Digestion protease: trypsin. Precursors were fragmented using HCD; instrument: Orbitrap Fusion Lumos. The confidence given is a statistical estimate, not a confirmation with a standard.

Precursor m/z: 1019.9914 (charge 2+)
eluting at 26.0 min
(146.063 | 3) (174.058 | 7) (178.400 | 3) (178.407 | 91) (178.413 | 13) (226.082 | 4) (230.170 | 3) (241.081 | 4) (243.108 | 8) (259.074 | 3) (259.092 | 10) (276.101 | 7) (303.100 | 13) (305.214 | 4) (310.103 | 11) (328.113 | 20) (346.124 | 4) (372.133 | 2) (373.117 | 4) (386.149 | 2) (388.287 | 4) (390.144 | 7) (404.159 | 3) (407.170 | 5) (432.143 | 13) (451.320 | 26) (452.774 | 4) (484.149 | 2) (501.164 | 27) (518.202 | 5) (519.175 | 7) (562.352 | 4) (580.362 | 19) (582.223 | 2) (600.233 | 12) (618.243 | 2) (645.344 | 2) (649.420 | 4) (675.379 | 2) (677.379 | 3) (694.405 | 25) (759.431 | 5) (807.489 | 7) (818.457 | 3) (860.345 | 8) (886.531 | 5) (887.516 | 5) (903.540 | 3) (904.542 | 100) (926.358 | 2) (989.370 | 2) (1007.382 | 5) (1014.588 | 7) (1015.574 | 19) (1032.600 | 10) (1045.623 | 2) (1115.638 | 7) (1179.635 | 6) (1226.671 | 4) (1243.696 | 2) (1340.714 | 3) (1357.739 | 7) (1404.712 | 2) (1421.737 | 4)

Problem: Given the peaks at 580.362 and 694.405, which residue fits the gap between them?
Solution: Observed difference: 114.043. Matching residue: asparagine (N). Residue mass: 114.043.

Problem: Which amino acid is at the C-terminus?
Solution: K = lysine.

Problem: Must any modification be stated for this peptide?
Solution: Yes, modified as follows: acetylation on the N-terminus, oxidation on M8 and a TMTpro tag on K14.

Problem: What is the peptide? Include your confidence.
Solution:
1) (+42.01)-MEESVNQM(+15.99)QPLNEK(+304.21) [very strong]

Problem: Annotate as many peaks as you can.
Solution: 146.063 is a_1, 174.058 is b_1, 241.081 is int(EE-H2O), 243.108 is int(NQ), 259.092 is int(EE), 276.101 is int(QM(+15.99)), 303.100 is b_2, 305.214 is cleaved tag, 328.113 is int(EES-H2O), 346.124 is int(EES), 390.144 is int(NQM(+15.99)), 404.159 is int(QM(+15.99)Q), 432.143 is b_3, 451.320 is y_1, 501.164 is b_4-H2O, 518.202 is int(NQM(+15.99)Q), 519.175 is b_4, 562.352 is y_2-H2O, 580.362 is y_2, 600.233 is b_5-H2O, 618.243 is b_5, 645.344 is y_8-H2O^2, 677.379 is y_3-NH3, 694.405 is y_3, 807.489 is y_4, 860.345 is b_7, 886.531 is y_5-H2O, 887.516 is y_5-NH3, 904.542 is y_5, 989.370 is b_8-H2O, 1007.382 is b_8, 1014.588 is y_6-H2O, 1015.574 is y_6-NH3, 1032.600 is y_6, 1115.638 is y_7-CH4SO, 1179.635 is y_7, 1243.696 is y_8-CH4SO, 1357.739 is y_9-CH4SO, 1404.712 is y_9-NH3, 1421.737 is y_9

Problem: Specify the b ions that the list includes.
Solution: b1, b2, b3, b4, b5, b7 and b8.

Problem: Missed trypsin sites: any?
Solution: Zero.

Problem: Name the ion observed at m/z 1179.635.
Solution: The ion y_7 accounts for m/z 1179.635: the last 7 residues (MQPLNEK), charge 1+.